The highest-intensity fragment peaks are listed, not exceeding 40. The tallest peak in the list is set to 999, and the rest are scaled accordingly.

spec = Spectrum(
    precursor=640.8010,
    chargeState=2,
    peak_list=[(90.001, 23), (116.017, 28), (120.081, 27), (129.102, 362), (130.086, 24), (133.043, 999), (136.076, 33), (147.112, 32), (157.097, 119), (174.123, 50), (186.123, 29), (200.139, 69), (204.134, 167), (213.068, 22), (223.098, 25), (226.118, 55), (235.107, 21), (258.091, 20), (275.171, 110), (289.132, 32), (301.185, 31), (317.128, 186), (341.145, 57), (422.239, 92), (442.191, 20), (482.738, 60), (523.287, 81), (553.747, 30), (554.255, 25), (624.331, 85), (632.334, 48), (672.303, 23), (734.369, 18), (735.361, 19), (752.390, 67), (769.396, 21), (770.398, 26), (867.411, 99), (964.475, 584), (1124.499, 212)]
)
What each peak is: 133.04: Imm-C(cam), 964.48: y_9, 129.10: a_2, 1124.50: y_10, 317.13: b_3, 204.13: y_2, 157.10: b_2, 275.17: y_3, 867.41: y_8, 422.24: y_4, 624.33: y_6, 523.29: y_5, 752.39: y_7, 482.74: y_9++, 341.15: int(PDQ), 147.11: y_1, 289.13: a_3, 553.75: y_10-H2O++, 186.12: y_2-H2O, 120.08: Imm-F, 130.09: y_1-NH3, 442.19: int(PDQT), 258.09: int(C[+57.0215]P), 735.36: y_7-NH3
Best candidate: GVC[+57.0215]PDQTTFAGK, probability 99%
Modified residues: carbamidomethylation on C3 | Molecular formula: C54H85N15O19S | Theoretical neutral mass: 1279.5867 Da | Explained intensity: 87% | Bonds covered: 10 of 11 | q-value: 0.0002 | Stretches of unproven order: G1-V2

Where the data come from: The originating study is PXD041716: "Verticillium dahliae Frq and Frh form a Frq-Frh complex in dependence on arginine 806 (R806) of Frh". Species: Verticillium dahliae JR2. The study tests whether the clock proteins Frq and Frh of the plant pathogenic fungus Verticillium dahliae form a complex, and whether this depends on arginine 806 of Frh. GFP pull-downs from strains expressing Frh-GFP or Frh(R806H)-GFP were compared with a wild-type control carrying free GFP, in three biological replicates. Sample details: strain: JR2; material: mycelium; medium: simulated xylem medium; time: 2 days; extract: GFP pull-down eluate. Digestion was done with trypsin. The mass spectrometer was Q Exactive HF. Fragments with a clear isotope pattern were recalculated as singly charged ions.